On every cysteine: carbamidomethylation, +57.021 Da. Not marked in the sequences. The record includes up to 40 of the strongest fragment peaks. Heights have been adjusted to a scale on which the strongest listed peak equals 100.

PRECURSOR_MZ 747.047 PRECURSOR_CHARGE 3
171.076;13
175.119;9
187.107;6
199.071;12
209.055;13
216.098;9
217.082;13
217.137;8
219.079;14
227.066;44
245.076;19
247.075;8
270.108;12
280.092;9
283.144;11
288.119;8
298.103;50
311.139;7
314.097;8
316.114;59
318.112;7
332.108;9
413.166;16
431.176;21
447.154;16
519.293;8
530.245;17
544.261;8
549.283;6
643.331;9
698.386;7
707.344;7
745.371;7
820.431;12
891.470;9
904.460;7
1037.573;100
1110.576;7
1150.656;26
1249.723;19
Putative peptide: (ac)-DSAMIDDTVVIPSHQVSALAK (0.40) or other (0.60)
Peaks accounted for:
1037.573 y10
519.293 y10++
1150.656 y11 +I
1249.723 y12 +V
245.076 b2 +(ac)-DS
316.114 b3 +A
447.154 b4 +M
227.066 b2-H2O
298.103 b3-H2O
217.082 a2
288.119 a3
187.107 int VS
314.097 int DDT-H2O
332.108 int DDT
431.176 int DDTV

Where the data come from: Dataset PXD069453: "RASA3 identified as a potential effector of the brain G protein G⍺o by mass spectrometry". The sample was taken from Mus musculus. Digestion enzyme: trypsin. These are HCD spectra acquired on Q Exactive Plus.